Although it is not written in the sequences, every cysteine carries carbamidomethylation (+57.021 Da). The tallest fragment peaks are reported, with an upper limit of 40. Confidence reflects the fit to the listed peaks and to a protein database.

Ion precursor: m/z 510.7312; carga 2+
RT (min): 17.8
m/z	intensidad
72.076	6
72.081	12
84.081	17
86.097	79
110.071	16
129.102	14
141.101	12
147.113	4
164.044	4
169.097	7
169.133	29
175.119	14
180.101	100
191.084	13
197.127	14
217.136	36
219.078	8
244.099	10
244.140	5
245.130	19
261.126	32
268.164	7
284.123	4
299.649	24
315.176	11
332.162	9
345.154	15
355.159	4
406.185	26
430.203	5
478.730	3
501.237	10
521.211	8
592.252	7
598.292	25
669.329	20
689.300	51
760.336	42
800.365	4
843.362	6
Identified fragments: immonium L/I = 86.097 | y6+ = 689.300 | y7+ = 760.336 | b2+ = 261.126 | y3+ = 406.185 | y6++ = 345.154 | b2-CH4SO+ = 197.127 | y1+ = 175.119 | b3+ = 332.162 | y4+ = 521.211 | y5+ = 592.252 | b3-CH4SO+ = 268.164 | int. APAD = 355.159 | int. PAD = 284.123 | precursor-CH4SO++ = 478.730
Sequence: IM[Oxidation]APADACR
Match probability: 99%
Molecular formula: C40H69N13O14S2; Theoretical neutral mass: 1019.4528 Da; Organism: Nitrospira moscoviensis; Measured neutral mass: 1019.448 Da; Order taken from the database: I1-M2, A7-C8

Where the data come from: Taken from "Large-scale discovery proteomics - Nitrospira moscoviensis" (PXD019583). The material is from Nitrospira moscoviensis. The sample: run type: fraction series; strain: M-1; genome: NZ_CP011801.1; material: cells; medium: NOB mineral salts medium with nitrite; setting: membrane bioreactor, steady state; extract: soluble protein fraction, high pH reversed-phase fractionated; fraction: high pH fraction 3. Digested with trypsin. The experiment used Q Exactive as its mass spectrometer.